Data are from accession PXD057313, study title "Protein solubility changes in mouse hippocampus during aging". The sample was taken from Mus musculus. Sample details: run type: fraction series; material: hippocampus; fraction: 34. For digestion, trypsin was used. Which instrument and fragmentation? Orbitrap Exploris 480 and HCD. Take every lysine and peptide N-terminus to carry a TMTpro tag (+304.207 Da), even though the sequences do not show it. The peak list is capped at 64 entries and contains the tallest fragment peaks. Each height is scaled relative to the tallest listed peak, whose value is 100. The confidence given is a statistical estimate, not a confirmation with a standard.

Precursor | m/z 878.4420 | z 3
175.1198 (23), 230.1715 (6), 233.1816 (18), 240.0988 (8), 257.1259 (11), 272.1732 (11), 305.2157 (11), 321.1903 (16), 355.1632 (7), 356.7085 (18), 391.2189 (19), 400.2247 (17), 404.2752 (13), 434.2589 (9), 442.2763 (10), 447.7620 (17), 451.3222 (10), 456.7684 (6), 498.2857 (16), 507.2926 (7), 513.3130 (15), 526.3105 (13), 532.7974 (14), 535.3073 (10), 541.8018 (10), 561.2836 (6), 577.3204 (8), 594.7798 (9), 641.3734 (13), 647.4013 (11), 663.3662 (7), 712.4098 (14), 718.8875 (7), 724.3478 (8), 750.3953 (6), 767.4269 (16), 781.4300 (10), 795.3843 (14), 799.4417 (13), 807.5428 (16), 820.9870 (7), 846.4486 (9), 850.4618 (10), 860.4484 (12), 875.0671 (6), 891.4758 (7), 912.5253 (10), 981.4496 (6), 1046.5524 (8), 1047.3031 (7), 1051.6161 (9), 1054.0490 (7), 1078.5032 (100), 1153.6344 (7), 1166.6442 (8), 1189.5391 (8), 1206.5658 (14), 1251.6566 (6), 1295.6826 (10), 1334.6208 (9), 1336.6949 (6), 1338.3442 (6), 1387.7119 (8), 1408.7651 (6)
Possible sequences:
1. HAQASLTSAQQQPGEAYSAMPR [0.99]
Modified residues: only the fixed ones; Formula: C105[13C]7H178N32[15N]2O37S; Monoisotopic mass: 2632.2988 Da; Matched intensity: 62%; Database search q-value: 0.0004
What each peak is: 1078.5032 = y10, 175.1198 = y1, 391.2189 = b5-H2O++, 356.7085 = b4++, 447.7620 = b6-H2O++, 400.2247 = b5++, 321.1903 = b3++, 498.2857 = b7-H2O++, 513.3130 = b2, 1206.5658 = y11, 712.4098 = b4, 795.3843 = y7, 799.4417 = b5, 641.3734 = b3, 305.2157 = whole tag, 257.1259 = int(QQ), 272.1732 = y2, 541.8018 = b8-H2O++, 442.2763 = b1, 781.4300 = b5-H2O, 912.5253 = b6, 1334.6208 = y12, 594.7798 = y11-H2O++, 846.4486 = b14-H2O++, 577.3204 = b9-H2O++, 724.3478 = y6, 1189.5391 = y11-NH3, 355.1632 = int(PGEA), 507.2926 = b7++, 1153.6344 = b9-H2O, 981.4496 = y9, 561.2836 = y5, 456.7684 = b6++